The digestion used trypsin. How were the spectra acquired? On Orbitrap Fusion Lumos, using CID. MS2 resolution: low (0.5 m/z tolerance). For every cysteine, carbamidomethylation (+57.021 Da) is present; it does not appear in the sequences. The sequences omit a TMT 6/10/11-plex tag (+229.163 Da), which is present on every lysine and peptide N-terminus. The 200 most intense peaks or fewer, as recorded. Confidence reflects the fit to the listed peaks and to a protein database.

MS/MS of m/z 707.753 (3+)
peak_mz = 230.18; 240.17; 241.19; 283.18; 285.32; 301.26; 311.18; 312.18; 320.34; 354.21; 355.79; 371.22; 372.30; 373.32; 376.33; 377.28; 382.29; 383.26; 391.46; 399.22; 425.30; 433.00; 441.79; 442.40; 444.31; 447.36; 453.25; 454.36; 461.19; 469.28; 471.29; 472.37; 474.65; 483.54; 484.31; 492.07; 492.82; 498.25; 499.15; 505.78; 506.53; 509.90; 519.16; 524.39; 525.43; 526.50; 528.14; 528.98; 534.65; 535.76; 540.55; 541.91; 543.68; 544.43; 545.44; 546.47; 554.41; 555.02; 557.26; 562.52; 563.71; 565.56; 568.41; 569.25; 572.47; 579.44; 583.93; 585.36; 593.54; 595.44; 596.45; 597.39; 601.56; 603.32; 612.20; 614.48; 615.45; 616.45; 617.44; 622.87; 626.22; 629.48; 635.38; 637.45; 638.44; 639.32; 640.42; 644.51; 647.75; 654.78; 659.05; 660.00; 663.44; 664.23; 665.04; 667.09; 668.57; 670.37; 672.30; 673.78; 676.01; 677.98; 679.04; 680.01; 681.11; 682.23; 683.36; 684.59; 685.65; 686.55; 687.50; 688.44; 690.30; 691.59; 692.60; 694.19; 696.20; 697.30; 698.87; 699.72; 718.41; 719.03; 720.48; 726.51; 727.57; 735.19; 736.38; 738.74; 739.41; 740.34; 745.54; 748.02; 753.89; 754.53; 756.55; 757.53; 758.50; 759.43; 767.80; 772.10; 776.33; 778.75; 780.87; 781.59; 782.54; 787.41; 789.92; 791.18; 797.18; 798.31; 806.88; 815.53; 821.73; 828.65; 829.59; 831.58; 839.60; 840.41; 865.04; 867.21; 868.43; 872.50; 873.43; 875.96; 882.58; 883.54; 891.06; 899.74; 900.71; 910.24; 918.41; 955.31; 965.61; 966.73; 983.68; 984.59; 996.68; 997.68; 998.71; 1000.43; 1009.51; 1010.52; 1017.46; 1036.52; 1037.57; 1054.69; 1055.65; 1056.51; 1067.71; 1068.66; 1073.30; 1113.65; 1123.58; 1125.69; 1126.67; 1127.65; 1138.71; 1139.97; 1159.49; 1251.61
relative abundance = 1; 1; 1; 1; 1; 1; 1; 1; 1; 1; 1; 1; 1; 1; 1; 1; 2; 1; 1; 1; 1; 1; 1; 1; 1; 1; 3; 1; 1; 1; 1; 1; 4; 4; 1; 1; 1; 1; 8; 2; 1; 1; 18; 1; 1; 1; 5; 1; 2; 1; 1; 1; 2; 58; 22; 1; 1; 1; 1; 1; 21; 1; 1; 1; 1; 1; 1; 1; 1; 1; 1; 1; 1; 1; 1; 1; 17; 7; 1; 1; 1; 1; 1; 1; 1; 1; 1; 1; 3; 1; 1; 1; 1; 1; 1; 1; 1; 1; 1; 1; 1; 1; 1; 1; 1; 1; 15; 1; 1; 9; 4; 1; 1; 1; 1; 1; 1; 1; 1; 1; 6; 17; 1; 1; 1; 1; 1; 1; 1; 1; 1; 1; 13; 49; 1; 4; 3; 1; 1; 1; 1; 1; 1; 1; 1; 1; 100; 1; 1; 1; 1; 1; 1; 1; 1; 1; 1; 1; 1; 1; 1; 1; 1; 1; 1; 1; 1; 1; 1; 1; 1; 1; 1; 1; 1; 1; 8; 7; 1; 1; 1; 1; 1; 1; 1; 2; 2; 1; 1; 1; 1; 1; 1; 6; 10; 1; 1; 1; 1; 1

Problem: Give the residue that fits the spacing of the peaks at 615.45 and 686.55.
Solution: Spacing 71.10 -> alanine (A), residue mass 71.04.

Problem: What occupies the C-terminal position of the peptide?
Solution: K, lysine.

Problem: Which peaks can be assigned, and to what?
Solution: b17(2+) = 789.92, y3 = 544.43, y3 isotope = 545.44, b11(2+) = 563.71, b10-H2O(2+) = 519.16, y4 = 615.45, b14(2+) = 683.36, b16(2+) = 753.89, y5 = 686.55, y9 = 996.68, y9(2+) = 499.15, y4 isotope = 616.45, b11 = 1125.69, b15(2+) = 718.41, b10(2+) = 528.14, y6 = 757.53, y5 isotope = 687.50, b13(2+) = 647.75

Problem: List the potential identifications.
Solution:
* AAPVAAATTAAPAAAAAPAK, probability 99%

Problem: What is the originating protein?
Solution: Large ribosomal subunit protein uL10 (RPLP0, P05388), residues 278 to 297.

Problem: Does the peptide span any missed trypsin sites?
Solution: No missed sites.